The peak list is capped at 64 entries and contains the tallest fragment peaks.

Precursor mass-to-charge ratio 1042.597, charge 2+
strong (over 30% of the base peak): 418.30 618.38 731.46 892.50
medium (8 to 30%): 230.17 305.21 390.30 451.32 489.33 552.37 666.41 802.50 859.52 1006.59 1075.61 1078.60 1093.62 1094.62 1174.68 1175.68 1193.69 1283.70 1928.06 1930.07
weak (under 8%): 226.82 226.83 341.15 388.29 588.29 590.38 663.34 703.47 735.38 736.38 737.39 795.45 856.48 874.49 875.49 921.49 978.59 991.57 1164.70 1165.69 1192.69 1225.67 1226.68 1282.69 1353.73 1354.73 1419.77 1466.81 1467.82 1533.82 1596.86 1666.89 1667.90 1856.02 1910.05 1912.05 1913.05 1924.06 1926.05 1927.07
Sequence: (tmtpro)-IAELAGFSVPENTK(tmtpro), probability 99%
Molecular formula: C82[13C]14H156N18[15N]4O28; Bonds covered: 13 of 13; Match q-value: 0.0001
Interpreted peaks: 305.21 (tag ion); 341.15 (internal-PEN); 390.30 (a(1)); 418.30 (b(1)); 451.32 (y(1)); 489.33 (b(2)); 552.37 (y(2)); 590.38 (a(3)); 618.38 (b(3)); 666.41 (y(3)); 703.47 (a(4)); 731.46 (b(4)); 795.45 (y(4)); 802.50 (b(5)); 859.52 (b(6)); 874.49 (y(5)-H2O); 892.50 (y(5)); 978.59 (a(7)); 991.57 (y(6)); 1006.59 (b(7)); 1075.61 (b(8)-H2O); 1078.60 (y(7)); 1093.62 (b(8)); 1094.62 (b(8) iso1); 1164.70 (a(9)); 1174.68 (b(9)-H2O); 1175.68 (b(9)-H2O iso1); 1192.69 (b(9)); 1193.69 (b(9) iso1); 1225.67 (y(8)); 1226.68 (y(8) iso1); 1282.69 (y(9)); 1283.70 (y(9) iso1); 1353.73 (y(10)); 1354.73 (y(10) iso1); 1466.81 (y(11)); 1467.82 (y(11) iso1); 1666.89 (y(13))

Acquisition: Protease for the digest: trypsin. MS/MS acquired on Orbitrap Fusion Lumos.